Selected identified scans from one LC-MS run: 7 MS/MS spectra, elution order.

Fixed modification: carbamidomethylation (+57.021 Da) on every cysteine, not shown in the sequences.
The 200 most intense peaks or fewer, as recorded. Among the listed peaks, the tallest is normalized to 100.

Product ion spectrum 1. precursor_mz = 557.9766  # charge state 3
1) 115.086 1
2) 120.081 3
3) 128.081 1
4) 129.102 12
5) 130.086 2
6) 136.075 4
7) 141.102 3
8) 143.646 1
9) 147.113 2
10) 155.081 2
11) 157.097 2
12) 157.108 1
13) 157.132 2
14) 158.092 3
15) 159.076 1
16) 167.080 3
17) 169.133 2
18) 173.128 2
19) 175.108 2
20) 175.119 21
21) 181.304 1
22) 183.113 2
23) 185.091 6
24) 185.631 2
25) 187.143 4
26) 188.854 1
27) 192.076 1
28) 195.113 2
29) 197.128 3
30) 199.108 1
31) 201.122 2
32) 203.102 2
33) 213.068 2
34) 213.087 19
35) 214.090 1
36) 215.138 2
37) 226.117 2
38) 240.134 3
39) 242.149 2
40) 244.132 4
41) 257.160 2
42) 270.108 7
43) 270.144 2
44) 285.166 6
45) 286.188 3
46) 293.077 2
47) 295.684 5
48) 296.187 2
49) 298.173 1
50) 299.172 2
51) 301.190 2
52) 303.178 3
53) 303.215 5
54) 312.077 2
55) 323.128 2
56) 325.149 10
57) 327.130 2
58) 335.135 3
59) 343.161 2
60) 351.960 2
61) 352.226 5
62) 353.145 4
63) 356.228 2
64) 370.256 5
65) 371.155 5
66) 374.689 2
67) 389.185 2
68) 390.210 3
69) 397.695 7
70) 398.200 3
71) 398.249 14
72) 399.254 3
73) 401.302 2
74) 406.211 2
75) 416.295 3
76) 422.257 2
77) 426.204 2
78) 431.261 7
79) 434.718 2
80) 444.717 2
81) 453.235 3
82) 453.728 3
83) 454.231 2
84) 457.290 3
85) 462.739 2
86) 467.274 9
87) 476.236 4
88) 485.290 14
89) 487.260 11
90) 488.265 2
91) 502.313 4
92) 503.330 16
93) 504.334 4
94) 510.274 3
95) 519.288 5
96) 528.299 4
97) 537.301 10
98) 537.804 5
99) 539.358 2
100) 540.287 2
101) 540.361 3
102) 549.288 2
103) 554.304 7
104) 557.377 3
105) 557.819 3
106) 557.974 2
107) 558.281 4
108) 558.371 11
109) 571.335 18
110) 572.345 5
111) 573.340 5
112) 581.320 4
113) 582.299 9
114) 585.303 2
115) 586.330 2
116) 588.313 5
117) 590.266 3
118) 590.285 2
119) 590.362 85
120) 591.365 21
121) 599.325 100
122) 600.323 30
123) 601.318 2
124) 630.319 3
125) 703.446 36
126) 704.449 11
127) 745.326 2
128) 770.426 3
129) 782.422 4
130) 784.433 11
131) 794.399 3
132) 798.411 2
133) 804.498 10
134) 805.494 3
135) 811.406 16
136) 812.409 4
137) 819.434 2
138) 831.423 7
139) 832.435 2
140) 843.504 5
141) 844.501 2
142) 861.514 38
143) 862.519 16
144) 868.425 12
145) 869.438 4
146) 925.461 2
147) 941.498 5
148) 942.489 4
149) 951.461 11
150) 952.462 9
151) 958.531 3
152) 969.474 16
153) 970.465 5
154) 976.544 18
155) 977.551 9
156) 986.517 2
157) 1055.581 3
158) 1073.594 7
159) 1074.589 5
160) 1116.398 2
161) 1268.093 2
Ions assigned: 157.108 y1-18 | 158.092 y1-17 | 159.076 int(GT) | 173.128 int(IS-28) | 175.119 y1 | 183.113 int(IS-18) | 185.091 int(PD-28) | 187.143 int(TI-28) | 197.128 int(TI-18) | 201.122 int(IS) | 213.087 int(PD) | 214.090 int(PD)+i | 215.138 int(TI) | 242.149 int(GAI) | 270.108 int(PDG) | 285.166 b3 | 286.188 y2-17 | 295.684 y5(2+) | 296.187 y5(2+)+i | 303.215 y2 | 327.130 int(NPD) | 352.226 y6(2+) | 370.256 a4 | 371.155 int(PDGT) | 397.695 b8-17(2+) | 398.200 b8-17(2+)+i | 398.249 b4 | 399.254 b4+i | 416.295 y3 | 422.257 y8-18(2+) | 426.204 b9-17(2+) | 431.261 y8(2+) | 434.718 b9(2+) | 467.274 b5-18 | 476.236 b10-18(2+) | 503.330 y4 | 504.334 y4+i | 528.299 y10-18(2+) | 537.301 y10(2+) | 537.804 y10(2+)+i | 557.974 precursor(3+) | 571.335 a6 | 573.340 y5-17 | 581.320 b6-18 | 582.299 b6-17 | 585.303 b12(2+) | 590.362 y5 | 591.365 y5+i | 599.325 b6 | 600.323 b6+i | 703.446 y6 | 704.449 y6+i | 804.498 y7 | 811.406 b8 | 812.409 b8+i | 843.504 y8-18 | 844.501 y8-18+i | 861.514 y8 | 862.519 y8+i | 868.425 b9 | 951.461 b10-18 | 952.462 b10-18+i | 958.531 y9-18 | 969.474 b10 | 976.544 y9 | 977.551 y9+i | 1055.581 y10-18 | 1073.594 y10 | 1074.589 y10+i
Peptide candidates: {"RGAISNPDGTISSIKR": "firm"}

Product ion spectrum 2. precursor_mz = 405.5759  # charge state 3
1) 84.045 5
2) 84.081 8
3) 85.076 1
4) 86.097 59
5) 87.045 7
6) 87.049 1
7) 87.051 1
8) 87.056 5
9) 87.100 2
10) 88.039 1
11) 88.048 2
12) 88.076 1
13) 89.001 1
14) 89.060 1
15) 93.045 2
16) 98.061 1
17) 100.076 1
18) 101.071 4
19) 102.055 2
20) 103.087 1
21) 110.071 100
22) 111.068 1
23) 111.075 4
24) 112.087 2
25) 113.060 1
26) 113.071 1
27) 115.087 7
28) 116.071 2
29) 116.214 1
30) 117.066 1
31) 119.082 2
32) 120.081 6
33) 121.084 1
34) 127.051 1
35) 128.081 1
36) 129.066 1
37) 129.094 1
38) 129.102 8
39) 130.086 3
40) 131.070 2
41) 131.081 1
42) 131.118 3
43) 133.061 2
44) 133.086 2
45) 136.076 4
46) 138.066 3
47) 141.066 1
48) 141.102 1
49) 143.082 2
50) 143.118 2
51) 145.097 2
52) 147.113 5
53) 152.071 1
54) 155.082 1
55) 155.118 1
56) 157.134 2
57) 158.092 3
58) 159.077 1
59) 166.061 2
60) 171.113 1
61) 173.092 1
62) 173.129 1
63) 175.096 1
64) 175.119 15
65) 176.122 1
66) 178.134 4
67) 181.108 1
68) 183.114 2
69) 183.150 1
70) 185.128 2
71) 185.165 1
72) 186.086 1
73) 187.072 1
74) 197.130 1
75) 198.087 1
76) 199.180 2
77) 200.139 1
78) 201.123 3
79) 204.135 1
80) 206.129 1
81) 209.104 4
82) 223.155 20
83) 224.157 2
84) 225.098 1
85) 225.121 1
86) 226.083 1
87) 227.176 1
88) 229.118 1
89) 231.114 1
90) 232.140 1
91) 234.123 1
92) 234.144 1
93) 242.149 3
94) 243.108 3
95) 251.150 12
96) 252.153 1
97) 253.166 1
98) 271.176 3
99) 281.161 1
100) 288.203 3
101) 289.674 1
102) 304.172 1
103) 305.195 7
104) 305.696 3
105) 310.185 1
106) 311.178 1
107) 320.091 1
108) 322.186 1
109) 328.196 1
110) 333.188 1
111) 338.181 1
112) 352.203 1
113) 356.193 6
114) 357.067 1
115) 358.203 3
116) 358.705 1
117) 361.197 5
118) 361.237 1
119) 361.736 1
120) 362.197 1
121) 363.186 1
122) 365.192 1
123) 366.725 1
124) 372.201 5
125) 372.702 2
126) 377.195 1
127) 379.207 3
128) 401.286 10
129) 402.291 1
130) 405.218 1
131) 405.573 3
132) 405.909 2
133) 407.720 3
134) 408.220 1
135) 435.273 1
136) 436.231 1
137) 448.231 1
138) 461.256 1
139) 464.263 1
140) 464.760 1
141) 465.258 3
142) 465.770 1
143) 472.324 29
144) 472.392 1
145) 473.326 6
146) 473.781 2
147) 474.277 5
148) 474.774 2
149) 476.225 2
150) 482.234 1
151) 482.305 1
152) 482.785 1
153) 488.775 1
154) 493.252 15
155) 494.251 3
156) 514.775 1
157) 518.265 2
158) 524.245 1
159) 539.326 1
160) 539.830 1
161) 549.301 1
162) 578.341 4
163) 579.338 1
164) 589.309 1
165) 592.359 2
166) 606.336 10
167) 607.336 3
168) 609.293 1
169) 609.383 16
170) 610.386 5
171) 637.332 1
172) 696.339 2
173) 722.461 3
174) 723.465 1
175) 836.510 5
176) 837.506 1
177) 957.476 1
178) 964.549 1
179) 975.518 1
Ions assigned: 84.045 immonium Q-17 | 86.097 immonium L/I | 87.056 immonium N | 101.071 immonium Q | 110.071 immonium H | 111.075 immonium H+i | 112.087 immonium R-17 | 157.134 int(AL-28) | 158.092 y1-17 | 175.119 y1 | 176.122 y1+i | 181.108 int(HA-28) | 185.128 int(AL) | 199.180 int(LI-28) | 209.104 int(HA) | 223.155 a2 | 224.157 a2+i | 227.176 int(LI) | 242.149 int(IQ) | 243.108 int(QN) | 251.150 b2 | 252.153 b2+i | 271.176 y2-17 | 288.203 y2 | 305.195 y5(2+) | 305.696 y5(2+)+i | 322.186 int(IHA) | 356.193 int(IQN) | 361.197 b3-18 | 362.197 b3-18+i | 365.192 int(NIH) | 372.201 b6(2+) | 372.702 b6(2+)+i | 379.207 b3 | 401.286 y3 | 402.291 y3+i | 405.573 precursor(3+) | 405.909 precursor(3+)+i | 407.720 b7(2+) | 408.220 b7(2+)+i | 435.273 int(IHAL) | 436.231 int(NIHA) | 464.263 b8(2+) | 465.258 a4 | 472.324 y4 | 473.326 y4+i | 474.277 y8-17(2+) | 474.774 y8-17(2+)+i | 476.225 b4-17 | 482.785 y8(2+) | 493.252 b4 | 494.251 b4+i | 539.326 y9(2+) | 539.830 y9(2+)+i | 578.341 a5 | 589.309 b5-17 | 592.359 y5-17 | 606.336 b5 | 607.336 b5+i | 609.383 y5 | 610.386 y5+i | 722.461 y6 | 723.465 y6+i | 836.510 y7 | 837.506 y7+i
Peptide candidates: {"HIQNIHALIR": "firm"}

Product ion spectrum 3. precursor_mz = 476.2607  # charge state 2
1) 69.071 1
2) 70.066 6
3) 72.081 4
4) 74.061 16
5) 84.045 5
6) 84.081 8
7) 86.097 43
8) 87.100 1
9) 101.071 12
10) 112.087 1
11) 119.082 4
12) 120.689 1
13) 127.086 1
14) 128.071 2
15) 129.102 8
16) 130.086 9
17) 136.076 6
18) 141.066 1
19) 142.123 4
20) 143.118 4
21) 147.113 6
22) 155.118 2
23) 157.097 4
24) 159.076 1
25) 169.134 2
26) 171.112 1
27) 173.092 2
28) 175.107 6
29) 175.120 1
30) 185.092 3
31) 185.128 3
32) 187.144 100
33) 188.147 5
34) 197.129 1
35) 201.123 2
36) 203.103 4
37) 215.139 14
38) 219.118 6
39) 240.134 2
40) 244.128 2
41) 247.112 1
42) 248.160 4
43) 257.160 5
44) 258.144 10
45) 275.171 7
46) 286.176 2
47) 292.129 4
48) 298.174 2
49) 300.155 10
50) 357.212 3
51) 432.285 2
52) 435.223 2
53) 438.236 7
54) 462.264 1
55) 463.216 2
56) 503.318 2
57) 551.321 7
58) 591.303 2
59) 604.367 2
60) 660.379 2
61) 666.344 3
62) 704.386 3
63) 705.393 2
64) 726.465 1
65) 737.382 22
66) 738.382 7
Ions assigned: 74.061 a1 | 84.045 immonium Q-17 | 84.081 immonium K-17 | 86.097 immonium L/I | 87.100 immonium L/I+i | 101.071 immonium Q | 129.102 y1-18 | 130.086 y1-17 | 136.076 immonium Y | 147.113 y1 | 185.128 int(IA) | 187.144 a2 | 188.147 a2+i | 197.129 b2-18 | 215.139 b2 | 257.160 y2-18 | 258.144 y2-17 | 275.171 y2 | 286.176 b3 | 292.129 int(YQ) | 300.155 int(IAD) | 438.236 y3 | 463.216 int(ADIY) | 551.321 y4 | 666.344 y5 | 737.382 y6 | 738.382 y6+i
Peptide candidates: {"TIADIYQK": "firm"}

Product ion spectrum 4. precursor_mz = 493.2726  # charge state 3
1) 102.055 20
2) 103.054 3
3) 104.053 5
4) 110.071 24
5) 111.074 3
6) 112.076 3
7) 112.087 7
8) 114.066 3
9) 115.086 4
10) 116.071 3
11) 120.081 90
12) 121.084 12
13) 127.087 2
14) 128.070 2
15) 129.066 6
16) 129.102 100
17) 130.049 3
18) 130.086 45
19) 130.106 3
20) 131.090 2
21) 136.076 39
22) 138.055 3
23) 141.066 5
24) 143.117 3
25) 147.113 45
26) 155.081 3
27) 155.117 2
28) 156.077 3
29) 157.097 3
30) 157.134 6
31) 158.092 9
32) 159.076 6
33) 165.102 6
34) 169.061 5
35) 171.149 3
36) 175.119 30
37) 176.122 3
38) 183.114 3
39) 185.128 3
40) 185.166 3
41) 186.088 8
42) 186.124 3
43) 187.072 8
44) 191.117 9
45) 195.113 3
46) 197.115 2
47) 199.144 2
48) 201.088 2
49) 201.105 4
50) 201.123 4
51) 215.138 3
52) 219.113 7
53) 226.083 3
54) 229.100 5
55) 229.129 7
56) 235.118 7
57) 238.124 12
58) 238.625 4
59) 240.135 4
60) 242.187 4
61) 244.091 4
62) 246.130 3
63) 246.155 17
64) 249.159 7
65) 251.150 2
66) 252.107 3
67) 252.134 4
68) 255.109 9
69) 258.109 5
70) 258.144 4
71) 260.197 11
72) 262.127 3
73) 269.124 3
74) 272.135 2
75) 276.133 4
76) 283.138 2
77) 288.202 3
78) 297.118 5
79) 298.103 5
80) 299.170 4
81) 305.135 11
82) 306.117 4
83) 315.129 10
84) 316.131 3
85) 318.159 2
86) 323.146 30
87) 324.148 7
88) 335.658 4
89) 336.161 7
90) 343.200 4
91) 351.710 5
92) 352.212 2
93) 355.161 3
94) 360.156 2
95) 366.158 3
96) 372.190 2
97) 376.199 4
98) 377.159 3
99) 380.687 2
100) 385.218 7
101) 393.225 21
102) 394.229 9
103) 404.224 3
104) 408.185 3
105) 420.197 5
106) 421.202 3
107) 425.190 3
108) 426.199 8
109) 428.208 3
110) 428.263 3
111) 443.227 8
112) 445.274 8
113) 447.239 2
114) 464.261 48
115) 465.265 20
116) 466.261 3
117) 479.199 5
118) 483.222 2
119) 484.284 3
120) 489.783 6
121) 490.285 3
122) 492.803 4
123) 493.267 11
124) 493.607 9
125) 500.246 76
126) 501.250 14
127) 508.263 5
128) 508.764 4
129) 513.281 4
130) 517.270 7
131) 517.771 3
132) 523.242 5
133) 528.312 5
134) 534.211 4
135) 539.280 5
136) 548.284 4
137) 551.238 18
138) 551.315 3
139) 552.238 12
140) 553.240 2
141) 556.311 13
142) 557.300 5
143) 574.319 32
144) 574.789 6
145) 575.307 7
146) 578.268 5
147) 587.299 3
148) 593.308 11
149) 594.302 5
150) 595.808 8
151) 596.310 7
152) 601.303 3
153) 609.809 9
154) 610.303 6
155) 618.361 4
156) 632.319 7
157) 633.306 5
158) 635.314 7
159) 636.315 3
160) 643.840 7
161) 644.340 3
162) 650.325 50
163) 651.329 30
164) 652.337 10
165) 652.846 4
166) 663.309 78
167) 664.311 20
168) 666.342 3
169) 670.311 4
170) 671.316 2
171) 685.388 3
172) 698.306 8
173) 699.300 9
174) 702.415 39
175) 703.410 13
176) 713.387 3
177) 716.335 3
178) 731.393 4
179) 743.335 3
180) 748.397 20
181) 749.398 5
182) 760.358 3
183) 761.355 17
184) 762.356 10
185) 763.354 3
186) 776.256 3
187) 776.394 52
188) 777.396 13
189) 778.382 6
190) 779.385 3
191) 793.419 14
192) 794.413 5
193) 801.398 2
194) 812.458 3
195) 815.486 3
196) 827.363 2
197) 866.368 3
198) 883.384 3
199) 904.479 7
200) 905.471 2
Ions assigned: 102.055 immonium E | 112.087 immonium R-17 | 129.102 y1-18 | 130.086 y1-17 | 130.106 y1-18+i | 131.090 y1-17+i | 136.076 immonium Y | 147.113 y1 | 242.187 y2-18 | 255.109 b2-17 | 260.197 y2 | 272.135 b2 | 297.118 int(ENA-18) | 299.170 int(NAL) | 315.129 int(ENA) | 316.131 int(ENA)+i | 343.200 y6-17(2+) | 351.710 y6(2+) | 352.212 y6(2+)+i | 372.190 int(KEN) | 385.218 b3 | 443.227 int(KENA) | 445.274 y4 | 483.222 b4-17 | 489.783 y8(2+) | 490.285 y8(2+)+i | 500.246 b4 | 501.250 b4+i | 508.263 b8-18(2+) | 508.764 b8-18(2+)+i | 517.270 b8(2+) | 517.771 b8(2+)+i | 548.284 int(RLDY) | 556.311 y5-18 | 574.319 y5 | 609.809 b10(2+) | 635.314 a5 | 636.315 a5+i | 663.309 b5 | 664.311 b5+i | 685.388 y6-17 | 702.415 y6 | 748.397 a6 | 749.398 a6+i | 776.394 b6 | 777.396 b6+i | 904.479 b7
Peptide candidates: {"DRLDYIKENALK": "firm"}

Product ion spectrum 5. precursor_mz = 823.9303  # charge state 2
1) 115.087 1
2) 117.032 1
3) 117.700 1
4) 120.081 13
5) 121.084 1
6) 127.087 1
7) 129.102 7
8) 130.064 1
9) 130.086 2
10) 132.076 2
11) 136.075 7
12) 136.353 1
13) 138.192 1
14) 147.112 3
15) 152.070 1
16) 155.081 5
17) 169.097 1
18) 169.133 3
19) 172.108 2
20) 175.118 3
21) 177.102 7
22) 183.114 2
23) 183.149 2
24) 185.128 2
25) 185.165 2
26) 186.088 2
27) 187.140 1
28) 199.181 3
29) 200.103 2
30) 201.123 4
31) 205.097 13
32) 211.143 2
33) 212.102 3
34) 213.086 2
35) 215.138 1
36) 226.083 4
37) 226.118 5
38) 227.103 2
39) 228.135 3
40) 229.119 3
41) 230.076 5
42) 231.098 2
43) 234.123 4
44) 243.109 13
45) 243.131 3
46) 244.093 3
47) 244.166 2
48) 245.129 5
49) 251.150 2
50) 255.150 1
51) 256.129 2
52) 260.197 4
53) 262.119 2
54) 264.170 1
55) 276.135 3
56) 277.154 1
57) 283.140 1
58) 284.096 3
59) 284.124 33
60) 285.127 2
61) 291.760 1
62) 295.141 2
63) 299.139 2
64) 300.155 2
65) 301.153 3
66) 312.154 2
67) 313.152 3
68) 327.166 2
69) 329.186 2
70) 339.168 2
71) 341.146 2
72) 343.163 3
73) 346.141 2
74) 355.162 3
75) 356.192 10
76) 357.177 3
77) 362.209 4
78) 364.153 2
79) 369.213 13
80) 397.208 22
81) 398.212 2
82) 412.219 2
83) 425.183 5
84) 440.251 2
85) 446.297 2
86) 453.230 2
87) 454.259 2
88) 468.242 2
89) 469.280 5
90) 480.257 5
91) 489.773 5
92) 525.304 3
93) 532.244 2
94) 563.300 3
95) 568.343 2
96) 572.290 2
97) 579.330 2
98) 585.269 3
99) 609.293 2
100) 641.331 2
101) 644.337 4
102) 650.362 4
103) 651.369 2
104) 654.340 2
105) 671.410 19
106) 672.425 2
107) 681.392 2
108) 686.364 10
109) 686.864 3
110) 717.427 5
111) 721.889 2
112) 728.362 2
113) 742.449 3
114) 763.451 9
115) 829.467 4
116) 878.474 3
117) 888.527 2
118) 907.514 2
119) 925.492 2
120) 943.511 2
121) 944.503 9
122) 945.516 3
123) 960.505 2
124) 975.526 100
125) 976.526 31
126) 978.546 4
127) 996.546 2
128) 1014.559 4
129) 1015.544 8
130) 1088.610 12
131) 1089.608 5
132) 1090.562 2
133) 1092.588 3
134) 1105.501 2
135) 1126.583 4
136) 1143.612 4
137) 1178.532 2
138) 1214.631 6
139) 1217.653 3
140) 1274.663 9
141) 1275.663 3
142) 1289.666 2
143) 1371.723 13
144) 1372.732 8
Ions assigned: 120.081 immonium F | 121.084 immonium F+i | 175.118 y1 | 177.102 a2 | 205.097 b2 | 226.118 int(APG) | 276.135 b3 | 284.124 int(PGE) | 285.127 int(PGE)+i | 300.155 int(GEI) | 355.162 int(APGE) | 397.208 int(PGEI) | 398.212 int(PGEI)+i | 480.257 y4 | 579.330 y5 | 650.362 y6 | 651.369 y6+i | 686.364 y13(2+) | 686.864 y13(2+)+i | 721.889 y14(2+) | 763.451 y7 | 878.474 y8 | 975.526 y9 | 976.526 y9+i | 1088.610 y10 | 1089.608 y10+i | 1217.653 y11 | 1274.663 y12 | 1275.663 y12+i | 1371.723 y13 | 1372.732 y13+i
Peptide candidates: {"GFAPGEIPDLAVSAFR": "firm"}

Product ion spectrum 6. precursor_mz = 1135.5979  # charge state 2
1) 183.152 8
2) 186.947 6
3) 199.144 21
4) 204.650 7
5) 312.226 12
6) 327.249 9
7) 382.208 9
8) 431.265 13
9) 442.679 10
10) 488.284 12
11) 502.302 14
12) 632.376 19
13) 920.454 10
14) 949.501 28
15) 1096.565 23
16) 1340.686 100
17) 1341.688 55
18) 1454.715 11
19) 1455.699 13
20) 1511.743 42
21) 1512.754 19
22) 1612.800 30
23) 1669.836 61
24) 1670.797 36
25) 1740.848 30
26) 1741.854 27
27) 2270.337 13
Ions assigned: 199.144 b2 | 312.226 b3 | 431.265 int(VIFA) | 632.376 y6 | 949.501 y9 | 1096.565 y10 | 1340.686 y12 | 1341.688 y12+i | 1454.715 y13 | 1511.743 y14 | 1512.754 y14+i | 1612.800 y15 | 1669.836 y16 | 1740.848 y17 | 1741.854 y17+i
Peptide candidates: {"VVIFAAGTGNPFFTTDTTAALR": "firm"}

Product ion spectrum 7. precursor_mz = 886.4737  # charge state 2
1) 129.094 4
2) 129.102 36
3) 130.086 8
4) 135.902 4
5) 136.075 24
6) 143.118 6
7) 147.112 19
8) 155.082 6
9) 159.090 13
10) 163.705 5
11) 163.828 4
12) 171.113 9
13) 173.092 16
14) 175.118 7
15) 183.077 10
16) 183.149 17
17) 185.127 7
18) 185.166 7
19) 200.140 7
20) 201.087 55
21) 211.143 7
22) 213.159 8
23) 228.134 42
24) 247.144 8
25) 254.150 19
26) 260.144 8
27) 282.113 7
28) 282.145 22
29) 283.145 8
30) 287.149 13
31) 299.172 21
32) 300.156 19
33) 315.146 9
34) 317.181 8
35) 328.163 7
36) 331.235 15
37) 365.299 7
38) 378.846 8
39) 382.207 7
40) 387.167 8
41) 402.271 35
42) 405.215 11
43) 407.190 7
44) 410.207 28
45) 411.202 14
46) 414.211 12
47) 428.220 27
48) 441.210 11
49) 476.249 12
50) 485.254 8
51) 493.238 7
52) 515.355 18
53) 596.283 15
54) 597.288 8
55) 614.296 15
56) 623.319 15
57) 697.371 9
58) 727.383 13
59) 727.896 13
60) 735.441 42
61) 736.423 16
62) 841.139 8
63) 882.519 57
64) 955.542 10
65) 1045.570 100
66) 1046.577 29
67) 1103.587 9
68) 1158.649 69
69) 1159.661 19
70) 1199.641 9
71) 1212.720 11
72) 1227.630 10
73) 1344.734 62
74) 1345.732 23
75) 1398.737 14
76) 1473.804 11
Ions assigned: 129.102 y1-18 | 130.086 y1-17 | 136.075 immonium Y | 143.118 int(AV-28) | 147.112 y1 | 159.090 immonium W | 171.113 int(AV) | 173.092 a2 | 183.077 b2-18 | 185.127 int(LA) | 200.140 int(VQ-28) | 201.087 b2 | 228.134 int(VQ) | 282.145 b3-18 | 283.145 b3-18+i | 287.149 int(QW-28) | 299.172 int(AVQ) | 300.156 b3 | 315.146 int(QW) | 331.235 y3 | 402.271 y4 | 405.215 int(GYLA) | 410.207 b4-18 | 414.211 int(VQW) | 428.220 b4 | 485.254 int(AVQW) | 515.355 y5 | 596.283 b5-18 | 597.288 b5-18+i | 614.296 b5 | 727.383 b6 | 735.441 y7 | 882.519 y8 | 1045.570 y9 | 1046.577 y9+i | 1158.649 y10 | 1159.661 y10+i | 1344.734 y11 | 1345.732 y11+i
Peptide candidates: {"EAVQWLYFGYLAAIK": "firm"}

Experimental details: Species listed for the study: Anaerostipes caccae and Pseudoramibacter alactolyticus. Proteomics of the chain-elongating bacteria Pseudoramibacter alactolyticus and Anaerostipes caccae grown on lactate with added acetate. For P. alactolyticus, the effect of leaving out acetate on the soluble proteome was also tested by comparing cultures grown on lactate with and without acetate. Sample conditions: material: cells; time: mid-exponential phase. Protease for the digest: trypsin. Fragmentation by HCD; spectra measured on Q Exactive.